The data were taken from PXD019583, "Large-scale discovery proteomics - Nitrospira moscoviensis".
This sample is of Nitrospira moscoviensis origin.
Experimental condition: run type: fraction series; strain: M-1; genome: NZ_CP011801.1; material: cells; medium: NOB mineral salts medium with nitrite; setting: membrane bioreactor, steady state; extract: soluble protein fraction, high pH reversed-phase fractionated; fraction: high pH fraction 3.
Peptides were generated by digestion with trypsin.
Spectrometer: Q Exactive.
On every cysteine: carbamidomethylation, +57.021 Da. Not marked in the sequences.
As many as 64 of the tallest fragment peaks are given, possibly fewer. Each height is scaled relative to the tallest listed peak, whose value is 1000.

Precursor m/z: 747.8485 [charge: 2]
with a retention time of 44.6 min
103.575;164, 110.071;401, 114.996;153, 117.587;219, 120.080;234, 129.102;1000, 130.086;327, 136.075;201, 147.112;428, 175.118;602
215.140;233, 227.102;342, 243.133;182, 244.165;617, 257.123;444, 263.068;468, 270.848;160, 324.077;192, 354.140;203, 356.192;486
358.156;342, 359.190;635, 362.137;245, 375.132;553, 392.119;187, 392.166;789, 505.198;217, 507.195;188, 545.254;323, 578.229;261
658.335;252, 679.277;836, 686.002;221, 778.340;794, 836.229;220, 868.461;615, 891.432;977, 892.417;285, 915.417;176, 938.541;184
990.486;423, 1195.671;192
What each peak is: {"175.12": "y1", "215.14": "a2", "243.13": "b2", "358.16": "b3", "362.14": "internal DM(ox)V", "392.17": "y3", "505.20": "b4", "507.20": "y4", "578.23": "y5", "679.28": "y6", "778.34": "y7", "891.43": "y8", "990.49": "y9"}
Match: IEDM(ox)VLVTADGCR
Chance of being right: 0.99
Modified residues: oxidation on M4; Molecular formula: C60H103N17O23S2; Theoretical neutral mass: 1493.6854 Da; Bond coverage: 10 of 12; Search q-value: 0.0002; Organism: Nitrospira moscoviensis